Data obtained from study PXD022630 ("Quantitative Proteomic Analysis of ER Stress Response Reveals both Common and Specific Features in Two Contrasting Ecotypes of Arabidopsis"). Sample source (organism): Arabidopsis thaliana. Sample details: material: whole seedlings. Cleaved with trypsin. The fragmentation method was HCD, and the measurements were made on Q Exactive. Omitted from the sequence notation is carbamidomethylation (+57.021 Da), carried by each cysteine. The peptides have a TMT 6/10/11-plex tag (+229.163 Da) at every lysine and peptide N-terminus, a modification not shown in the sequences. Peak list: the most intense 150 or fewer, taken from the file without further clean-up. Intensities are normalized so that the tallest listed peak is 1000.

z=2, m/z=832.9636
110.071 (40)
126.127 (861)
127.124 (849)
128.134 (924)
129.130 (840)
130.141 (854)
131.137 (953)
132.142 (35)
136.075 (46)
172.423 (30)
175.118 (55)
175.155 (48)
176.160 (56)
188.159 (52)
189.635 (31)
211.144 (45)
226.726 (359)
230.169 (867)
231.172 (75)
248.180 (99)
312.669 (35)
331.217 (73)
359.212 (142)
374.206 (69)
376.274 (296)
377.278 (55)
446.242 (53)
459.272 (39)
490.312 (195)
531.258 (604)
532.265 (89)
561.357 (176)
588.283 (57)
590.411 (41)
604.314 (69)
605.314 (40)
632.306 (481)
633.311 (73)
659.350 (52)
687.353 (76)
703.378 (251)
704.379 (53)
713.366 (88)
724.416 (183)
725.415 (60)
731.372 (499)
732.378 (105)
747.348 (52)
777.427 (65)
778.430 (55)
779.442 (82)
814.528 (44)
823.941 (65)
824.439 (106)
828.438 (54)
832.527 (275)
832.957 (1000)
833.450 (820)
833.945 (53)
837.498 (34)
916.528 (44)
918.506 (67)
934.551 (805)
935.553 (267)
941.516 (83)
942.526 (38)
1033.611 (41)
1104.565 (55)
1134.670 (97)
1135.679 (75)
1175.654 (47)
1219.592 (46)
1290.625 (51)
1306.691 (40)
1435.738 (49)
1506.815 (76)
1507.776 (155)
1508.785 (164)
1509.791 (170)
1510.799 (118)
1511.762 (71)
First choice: EGDTVPLYANK
Assignment confidence: 0.99
Modifications: only the fixed ones | Bond coverage: 9 of 10 | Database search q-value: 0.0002 | Residues whose order the peaks leave open: G2-D3
Fragment ions: 126.13 -> reporter ion | 127.12 -> reporter ion | 128.13 -> reporter ion | 129.13 -> reporter ion | 130.14 -> reporter ion | 131.14 -> reporter ion | 132.14 -> reporter ion M+1 | 136.08 -> imm. Y | 211.14 -> internal-PL | 230.17 -> cleaved tag | 231.17 -> cleaved tag M+1 | 331.22 -> a1 | 359.21 -> b1 | 374.21 -> internal-PLY | 376.27 -> y1 | 377.28 -> y1 M+1 | 459.27 -> y6-NH3^2 | 490.31 -> y2 | 531.26 -> b3 | 532.27 -> b3 M+1 | 561.36 -> y3 | 604.31 -> a4 | 605.31 -> a4 M+1 | 632.31 -> b4 | 633.31 -> b4 M+1 | 703.38 -> a5 | 704.38 -> a5 M+1 | 713.37 -> b5-H2O | 724.42 -> y4 | 725.42 -> y4 M+1 | 731.37 -> b5 | 732.38 -> b5 M+1 | 823.94 -> prec-H2O^2 | 824.44 -> prec-NH3^2 | 828.44 -> b6 | 832.96 -> prec^2 | 833.45 -> prec^2 M+1 | 833.95 -> prec^2 M+2 | 837.50 -> y5 | 934.55 -> y6 | 935.55 -> y6 M+1 | 941.52 -> b7 | 942.53 -> b7 M+1 | 1033.61 -> y7 | 1104.57 -> b8 | 1134.67 -> y8 | 1135.68 -> y8 M+1 | 1306.69 -> y10